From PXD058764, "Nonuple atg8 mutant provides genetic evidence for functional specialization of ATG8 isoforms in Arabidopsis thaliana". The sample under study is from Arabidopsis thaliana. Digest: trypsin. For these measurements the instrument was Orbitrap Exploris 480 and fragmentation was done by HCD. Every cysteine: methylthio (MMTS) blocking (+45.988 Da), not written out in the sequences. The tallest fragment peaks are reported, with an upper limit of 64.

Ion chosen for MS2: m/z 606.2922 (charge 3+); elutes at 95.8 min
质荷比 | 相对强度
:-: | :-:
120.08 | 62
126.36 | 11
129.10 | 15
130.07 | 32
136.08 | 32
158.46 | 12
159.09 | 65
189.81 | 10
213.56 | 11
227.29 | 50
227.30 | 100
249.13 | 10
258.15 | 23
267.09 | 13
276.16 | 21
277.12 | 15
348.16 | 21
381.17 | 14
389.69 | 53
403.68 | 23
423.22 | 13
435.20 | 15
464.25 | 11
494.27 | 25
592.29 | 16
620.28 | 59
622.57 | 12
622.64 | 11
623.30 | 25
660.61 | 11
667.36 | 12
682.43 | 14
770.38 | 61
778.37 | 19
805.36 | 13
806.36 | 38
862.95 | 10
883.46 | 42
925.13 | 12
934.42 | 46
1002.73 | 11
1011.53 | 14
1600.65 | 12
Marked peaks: 276.16 (y2), 423.22 (y3), 494.27 (y4), 623.30 (y5), 770.38 (y6), 883.46 (y7), 435.20 (b3), 620.28 (b5), 806.36 (b6), 403.68 (b6^2+), 934.42 (b7), 129.10 (y1-18), 258.15 (y2-18), 130.07 (y2-17^2+), 592.29 (a5), 778.37 (a6), 249.13 (internal FE-28), 277.12 (internal FE), 348.16 (internal FEA), 120.08 (Imm-F), 136.08 (Imm-Y), 159.09 (Imm-W)
Potential peptides:
* YRDQGWQIFEAFEK - 0.99
Molecular formula: C85H117N21O24; Calculated monoisotopic mass: 1815.8580 Da; Precursor mass error: -1.8 ppm; Matched intensity: 62%; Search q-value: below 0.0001; Observed mass: 1815.855 Da; Order not fixed by the main ion series: Y1-D3, Q4-G5, E13-K14